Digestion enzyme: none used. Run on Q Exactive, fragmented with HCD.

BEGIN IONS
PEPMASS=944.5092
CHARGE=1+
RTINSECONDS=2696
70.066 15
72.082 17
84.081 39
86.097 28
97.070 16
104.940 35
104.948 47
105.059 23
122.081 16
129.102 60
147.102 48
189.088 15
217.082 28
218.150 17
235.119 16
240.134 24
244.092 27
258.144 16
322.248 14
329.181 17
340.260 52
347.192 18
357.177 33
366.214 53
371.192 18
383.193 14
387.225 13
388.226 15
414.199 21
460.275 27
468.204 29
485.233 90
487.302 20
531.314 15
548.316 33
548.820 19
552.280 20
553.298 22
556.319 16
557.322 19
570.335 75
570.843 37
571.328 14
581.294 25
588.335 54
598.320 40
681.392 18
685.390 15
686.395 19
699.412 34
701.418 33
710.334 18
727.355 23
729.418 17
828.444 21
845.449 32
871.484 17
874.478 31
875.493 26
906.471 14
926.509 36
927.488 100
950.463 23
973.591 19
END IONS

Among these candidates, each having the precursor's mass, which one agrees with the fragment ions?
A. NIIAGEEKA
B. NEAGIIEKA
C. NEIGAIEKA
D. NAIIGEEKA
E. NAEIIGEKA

Answer: C

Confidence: confident
Fragment annotation: 218.150 [y2 +KA] | 347.192 [y3 +E] | 460.275 [y4 +I] | 531.314 [y5 +A] | 588.335 [y6 +G] | 701.418 [y7 +I] | 244.092 [b2 +NE] | 357.177 [b3 +I] | 414.199 [b4 +G] | 485.233 [b5 +A] | 598.320 [b6 +I] | 727.355 [b7 +E] | 468.204 [b5-NH3] | 581.294 [b6-NH3] | 710.334 [b7-NH3] | 329.181 [a3] | 240.134 [int EK-H2O] | 258.144 [int EK] | 371.192 [int EIGA] | 84.081 [K-NH3 immonium] | 86.097 [L/I immonium]